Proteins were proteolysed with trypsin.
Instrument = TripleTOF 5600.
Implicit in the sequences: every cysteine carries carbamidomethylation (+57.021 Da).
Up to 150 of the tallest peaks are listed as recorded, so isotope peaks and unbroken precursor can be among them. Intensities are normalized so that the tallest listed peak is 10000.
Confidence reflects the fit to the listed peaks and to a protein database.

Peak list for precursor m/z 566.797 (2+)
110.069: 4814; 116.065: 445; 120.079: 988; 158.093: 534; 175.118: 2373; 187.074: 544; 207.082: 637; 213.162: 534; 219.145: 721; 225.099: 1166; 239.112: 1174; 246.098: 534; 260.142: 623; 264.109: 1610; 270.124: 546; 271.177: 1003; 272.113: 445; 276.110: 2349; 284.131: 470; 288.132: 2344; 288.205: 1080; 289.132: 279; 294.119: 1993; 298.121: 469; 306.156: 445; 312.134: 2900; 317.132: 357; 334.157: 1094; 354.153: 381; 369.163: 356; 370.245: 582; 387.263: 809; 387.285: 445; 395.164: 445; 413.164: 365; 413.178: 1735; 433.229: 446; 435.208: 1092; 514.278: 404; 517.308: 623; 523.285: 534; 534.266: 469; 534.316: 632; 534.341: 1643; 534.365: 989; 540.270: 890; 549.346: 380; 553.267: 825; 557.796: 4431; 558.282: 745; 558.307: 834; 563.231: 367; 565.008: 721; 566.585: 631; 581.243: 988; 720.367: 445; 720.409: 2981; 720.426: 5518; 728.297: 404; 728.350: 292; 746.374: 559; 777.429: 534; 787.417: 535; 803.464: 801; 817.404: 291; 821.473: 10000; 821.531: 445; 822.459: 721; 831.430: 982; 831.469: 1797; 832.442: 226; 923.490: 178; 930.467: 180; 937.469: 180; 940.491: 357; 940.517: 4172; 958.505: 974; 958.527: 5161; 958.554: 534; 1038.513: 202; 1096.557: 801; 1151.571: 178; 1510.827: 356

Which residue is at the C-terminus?
Arginine, written R.

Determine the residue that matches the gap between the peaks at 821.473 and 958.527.
A difference of 137.054 is observed; it matches histidine (H), residue mass 137.059.

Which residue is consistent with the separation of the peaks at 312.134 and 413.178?
Observed 101.044, residue mass 101.048, matched to threonine (T).

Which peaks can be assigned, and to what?
175.118 y1 +R | 288.205 y2 +L | 534.341 y4 +FV | 720.426 y5 +W | 821.473 y6 +T | 958.527 y7 +H | 523.285 y8++ +S | 312.134 b3 +SSH | 413.178 b4 +T | 158.093 y1-NH3 | 271.177 y2-NH3 | 370.245 y3-NH3 | 517.308 y4-NH3 | 803.464 y6-H2O | 940.517 y7-H2O | 514.278 y8-H2O++ | 294.119 b3-H2O | 395.164 b4-H2O | 581.243 b5-H2O | 940.491 b8-H2O | 284.131 a3 | 557.796 prec-H2O++ | 558.282 prec-NH3++ | 213.162 internal-VL | 225.099 internal-SH | 334.157 internal-WF | 433.229 internal-WFV | 435.208 internal-TWF | 110.069 immonium H | 120.079 immonium F

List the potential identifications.
SSHTWFVLR - 0.99

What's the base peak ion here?
What appears at m/z 821.473 is y6, namely the last 6 residues (TWFVLR), charge 1+.

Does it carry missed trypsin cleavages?
There are none.

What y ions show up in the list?
y1, y2, y4, y5, y6, y7 and y8.

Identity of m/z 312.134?
Ion b3 is the peak at m/z 312.134: the first 3 residues (SSH), charge 1+.